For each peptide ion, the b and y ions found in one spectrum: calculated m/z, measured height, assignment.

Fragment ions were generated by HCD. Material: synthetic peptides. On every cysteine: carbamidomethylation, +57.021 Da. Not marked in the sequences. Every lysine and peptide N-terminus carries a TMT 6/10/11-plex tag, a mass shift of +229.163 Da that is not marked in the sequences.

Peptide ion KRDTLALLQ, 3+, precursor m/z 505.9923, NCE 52
147.076 999 y1
260.160 78 y2
294.218 39 b1 2+
372.268 137 b2 2+
429.782 548 b3 2+
480.306 353 b4 2+
536.848 411 b5 2+
572.366 118 b6 2+
587.428 59 b1
959.604 118 b4
1072.688 78 b5

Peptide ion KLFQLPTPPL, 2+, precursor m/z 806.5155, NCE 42
229.155 999 y2
326.207 809 y3
544.865 260 b5 2+
587.428 230 b1
593.392 20 b6 2+
643.915 30 b7 2+
700.512 110 b2
847.581 120 b3
975.639 260 b4
1088.723 90 b5
1286.824 20 b7

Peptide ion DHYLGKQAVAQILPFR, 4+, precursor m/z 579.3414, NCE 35
175.119 170 y1
210.124 60 y3 2+
241.632 110 b2 2+
266.666 10 y4 2+
322.187 40 y2
323.163 310 b3 2+
345.197 160 b1
379.705 150 b4 2+
391.566 230 b6 3+
408.216 80 b5 2+
419.240 659 y3
434.252 999 b7 3+
457.931 869 b8 3+
482.256 629 b2
490.954 270 b9 3+
514.633 140 b10 3+
532.324 430 y4
557.319 110 b11 3+
586.845 200 b6 2+
645.319 150 b3
645.408 330 y5
650.874 190 b7 2+
686.393 340 b8 2+
735.927 230 b9 2+
750.467 20 y11 2+
758.403 30 b4
771.446 270 b10 2+
773.467 250 y6
778.977 170 y12 2+
835.475 270 b11 2+
844.504 380 y7
892.017 30 b12 2+
943.572 70 y8
1014.609 30 y9

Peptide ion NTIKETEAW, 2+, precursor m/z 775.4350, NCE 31
205.097 40 y1
276.134 20 y2
344.213 110 b1
445.261 90 b2
458.305 80 b4 2+
522.826 230 b5 2+
558.345 90 b3
573.350 200 b6 2+
637.871 999 b7 2+
673.390 709 b8 2+
915.603 20 b4
992.525 110 y6
1044.645 20 b5
1105.609 50 y7
1145.693 10 b6
1206.657 90 y8
1274.736 20 b7
1345.773 10 b8

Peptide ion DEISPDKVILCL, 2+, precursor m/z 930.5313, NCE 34
292.133 200 y2
345.197 450 b1
405.217 30 y3
474.240 699 b2
587.324 370 b3
622.350 629 b7 2+
671.885 999 b8 2+
674.356 350 b4
728.427 959 b9 2+
784.969 460 b10 2+
864.984 140 b11 2+
886.436 380 b6
974.627 140 y6
1186.707 110 y8
1243.693 30 b7
1273.739 80 y9
1342.762 30 b8
1386.823 30 y10
1455.846 20 b9
1515.865 20 y11

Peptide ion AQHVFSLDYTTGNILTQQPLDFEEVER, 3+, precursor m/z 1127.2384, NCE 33
175.119 70 y1
283.666 20 b3 2+
301.207 20 b1
304.162 30 y2
333.200 40 b4 2+
403.230 30 y3
406.734 40 b5 2+
429.266 40 b2
450.250 40 b6 2+
506.793 30 b7 2+
532.273 50 y4
564.306 390 b8 2+
566.325 110 b3
567.277 30 y9 2+
645.838 160 b9 2+
661.315 40 y5
665.393 160 b4
696.361 100 b10 2+
746.885 30 b11 2+
775.396 70 b12 2+
808.384 180 y6
812.462 100 b5
832.418 370 b13 2+
888.960 270 b14 2+
899.494 40 b6
923.411 60 y7
945.502 30 b15 2+
996.025 20 b16 2+
1012.578 50 b7
1036.495 30 y8
1060.055 20 b17 2+
1124.084 20 b18 2+
1127.605 999 b8
1133.547 500 y9
1261.606 90 y10
1290.668 60 b9
1389.664 50 y11
1391.716 40 b10
1490.712 110 y12
1603.796 60 y13
1776.912 20 b14

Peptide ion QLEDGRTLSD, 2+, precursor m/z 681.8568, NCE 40
134.045 20 y1
221.077 130 y2
334.161 20 y3
358.229 450 b1
464.756 130 b6 2+
471.313 200 b2
515.280 80 b7 2+
571.822 30 b8 2+
591.310 20 y5
600.355 310 b3
615.338 50 b9 2+
648.331 999 y6
715.382 450 b4
763.358 220 y7
772.404 100 b5
892.401 80 y8
1005.485 120 y9
1029.553 10 b7